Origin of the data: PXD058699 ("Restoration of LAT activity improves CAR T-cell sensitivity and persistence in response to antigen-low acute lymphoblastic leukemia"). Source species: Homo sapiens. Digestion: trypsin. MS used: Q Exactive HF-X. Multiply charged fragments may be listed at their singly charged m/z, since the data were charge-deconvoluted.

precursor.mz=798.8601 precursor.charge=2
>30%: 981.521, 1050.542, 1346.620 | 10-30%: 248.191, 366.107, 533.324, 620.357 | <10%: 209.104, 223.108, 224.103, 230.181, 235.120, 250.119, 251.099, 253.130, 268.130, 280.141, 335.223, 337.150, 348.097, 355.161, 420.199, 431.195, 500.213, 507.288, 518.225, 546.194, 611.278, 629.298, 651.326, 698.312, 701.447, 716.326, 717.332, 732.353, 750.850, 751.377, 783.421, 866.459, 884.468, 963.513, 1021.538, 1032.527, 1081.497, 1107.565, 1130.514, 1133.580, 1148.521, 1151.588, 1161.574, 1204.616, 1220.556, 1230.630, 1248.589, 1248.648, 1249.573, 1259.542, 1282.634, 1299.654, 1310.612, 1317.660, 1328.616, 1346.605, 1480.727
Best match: YSPTS[+79.9663]PTYSPTSPK[+4.0251]
Reliability: 0.99
Calculated mass: 1595.7058 Da
Bond coverage: 11 of 13
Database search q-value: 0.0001
Protein: DNA-directed RNA polymerase II subunit RPB1 (POLR2A, P24928)
Species: Homo sapiens
Measured neutral mass: 1595.706 Da
Order taken from the database: P10-T11, P13-K14
Interpreted peaks:
y2 +PK[+4.0251]: 248.191
y3 +S: 335.223
y5 +PT: 533.324
y6 +S: 620.357
y7 +Y: 783.421
y8 +T: 884.468
y9 +P: 981.521
y10 +S[+79.9663]: 1148.521
y11 +T: 1249.573
y12 +P: 1346.620
y13²⁺ +S: 717.332
y2-H2O: 230.181
y8-H2O: 866.459
y9-H2O: 963.513
y10-H3PO4: 1050.542
y10-H2O: 1130.514
y11-H3PO4: 1151.588
y12-H3PO4: 1248.648
y12-H2O: 1328.616
b4-H2O: 431.195
b5-H3PO4: 518.225
b7-H3PO4: 716.326
a2: 223.108
internal PTS[+79.9663]-H2O: 348.097
internal PTS[+79.9663]: 366.107